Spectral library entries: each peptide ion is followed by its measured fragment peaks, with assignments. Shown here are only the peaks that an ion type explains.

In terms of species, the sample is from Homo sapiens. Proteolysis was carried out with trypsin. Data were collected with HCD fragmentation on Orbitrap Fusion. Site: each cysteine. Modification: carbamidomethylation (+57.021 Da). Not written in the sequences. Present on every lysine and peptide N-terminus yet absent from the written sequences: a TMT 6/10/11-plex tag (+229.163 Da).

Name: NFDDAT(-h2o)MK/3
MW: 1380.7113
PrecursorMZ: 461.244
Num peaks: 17
120.080 363 immonium F
215.085 69 internal T(-h2o)M
230.170 506 tag ion
316.215 88 a1
331.200 44 y4^2
344.212 552 b1
376.275 999 y1
463.285 105 a2
491.281 310 b2
507.314 224 y2
590.357 65 y3
606.308 349 b3
661.387 115 y4
721.335 516 b4
764.380 45 a5
776.420 64 y5
792.364 152 b5
Confidence: 90%